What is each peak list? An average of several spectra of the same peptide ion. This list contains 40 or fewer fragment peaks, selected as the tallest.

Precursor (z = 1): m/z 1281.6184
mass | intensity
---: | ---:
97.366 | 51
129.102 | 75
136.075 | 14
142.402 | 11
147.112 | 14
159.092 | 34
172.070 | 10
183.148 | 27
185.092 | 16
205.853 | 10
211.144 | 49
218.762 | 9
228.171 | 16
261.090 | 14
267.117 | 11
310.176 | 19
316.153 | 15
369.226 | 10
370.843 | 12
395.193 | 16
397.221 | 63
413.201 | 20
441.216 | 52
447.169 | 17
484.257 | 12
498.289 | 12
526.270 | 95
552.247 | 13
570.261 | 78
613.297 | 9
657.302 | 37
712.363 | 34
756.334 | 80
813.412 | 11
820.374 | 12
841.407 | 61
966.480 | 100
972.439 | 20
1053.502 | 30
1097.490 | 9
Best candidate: DLSPLWEMYK (99%)
Modifications: none | Species: Escherichia coli | Residues the ladder does not order: D1-L2
Ions assigned: 147.112 is y1, 310.176 is y2, 441.216 is y3, 570.261 is y4, 756.334 is y5, 966.480 is y7, 1053.502 is y8, 316.153 is b3, 413.201 is b4, 712.363 is b6, 841.407 is b7, 972.439 is b8, 129.102 is y1-18, 552.247 is y4-18, 813.412 is a7, 183.148 is int(PL-28), 185.092 is int(SP), 211.144 is int(PL), 261.090 is int(EM), 397.221 is int(PLW), 447.169 is int(WEM), 484.257 is int(SPLW), 526.270 is int(PLWE), 657.302 is int(PLWEM), 820.374 is int(PLWEMY), 136.075 is imm Y, 159.092 is imm W

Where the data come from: Sample from Escherichia coli. Ions fragmented via HCD.